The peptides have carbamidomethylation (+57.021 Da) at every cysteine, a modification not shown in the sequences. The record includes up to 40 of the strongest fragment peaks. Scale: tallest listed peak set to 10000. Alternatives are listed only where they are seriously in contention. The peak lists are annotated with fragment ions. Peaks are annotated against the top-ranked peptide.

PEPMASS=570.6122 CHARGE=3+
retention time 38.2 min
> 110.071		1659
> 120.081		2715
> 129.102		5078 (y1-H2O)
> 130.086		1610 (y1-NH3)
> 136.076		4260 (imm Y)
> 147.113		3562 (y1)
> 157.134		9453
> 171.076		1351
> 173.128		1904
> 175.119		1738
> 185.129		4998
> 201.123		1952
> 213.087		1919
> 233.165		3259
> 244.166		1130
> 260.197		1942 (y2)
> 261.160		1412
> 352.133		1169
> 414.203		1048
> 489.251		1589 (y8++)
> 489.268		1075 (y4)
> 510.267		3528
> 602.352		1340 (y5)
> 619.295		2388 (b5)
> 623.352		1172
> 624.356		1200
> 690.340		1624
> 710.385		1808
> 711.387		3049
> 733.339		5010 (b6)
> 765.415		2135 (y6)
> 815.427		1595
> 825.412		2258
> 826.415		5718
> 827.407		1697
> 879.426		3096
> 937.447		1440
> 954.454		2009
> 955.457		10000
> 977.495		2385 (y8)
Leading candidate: YRNQGNPDYLNDLK [99%]
Modifications: none
Share of listed intensity explained: 30%
Backbone bonds with an ion: 7 of 13
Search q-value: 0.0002
Protein: Uncharacterized protein (SMUL_2016, A0AA86APK9)
Organism: Sulfurospirillum multivorans
Another precursor seems to contribute: ALEDSITYAR, charge 2, m/z 569.79; its peaks: 175.119 -> y1, 185.129 -> b2, 510.267 -> y4, 623.352 -> y5, 710.385 -> y6, 825.412 -> y7, 954.454 -> y8

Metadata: The study covers Sulfurospirillum multivorans and Sulfurospirillum cavolei NBRC 109482. Enzyme: trypsin. How were the spectra acquired? On Orbitrap Fusion, using HCD.